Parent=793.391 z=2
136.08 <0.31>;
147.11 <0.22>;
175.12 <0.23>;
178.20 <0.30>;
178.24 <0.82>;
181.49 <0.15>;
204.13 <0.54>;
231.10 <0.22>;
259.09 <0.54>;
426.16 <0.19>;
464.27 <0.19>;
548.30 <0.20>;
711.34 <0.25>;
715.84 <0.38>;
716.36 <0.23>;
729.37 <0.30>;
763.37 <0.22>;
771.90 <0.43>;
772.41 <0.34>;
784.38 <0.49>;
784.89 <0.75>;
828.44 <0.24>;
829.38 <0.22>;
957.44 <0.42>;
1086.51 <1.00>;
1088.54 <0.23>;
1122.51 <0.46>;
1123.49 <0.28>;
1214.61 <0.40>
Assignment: EELKEEVQDFLGK, carrying a sodium ion in place of a proton (+21.982 Da) at an undetermined site
Estimated confidence: 90%
Protein: Uncharacterized protein (I4F81_012434, A0ACC3CIG6) | Residues: 178-190 | Measured neutral mass: 1584.767 Da
Ions assigned:
y9 1086.51
p-NH3^2+ 784.89
y2 204.13
b2 259.09
p-H2O^2+ 784.38
b9 1122.51
y10 1214.61
y6 729.37
y6-H2O 711.34
y7 828.44
y1 147.11
a2 231.10

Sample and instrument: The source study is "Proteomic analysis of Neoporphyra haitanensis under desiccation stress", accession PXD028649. The sample was taken from Pyropia haitanensis. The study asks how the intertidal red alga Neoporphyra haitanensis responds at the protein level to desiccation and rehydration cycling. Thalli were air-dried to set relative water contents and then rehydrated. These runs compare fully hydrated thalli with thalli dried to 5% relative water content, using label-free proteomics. The enzyme used for digestion was trypsin. The fragmentation method was HCD, and the measurements were made on Orbitrap Fusion Lumos.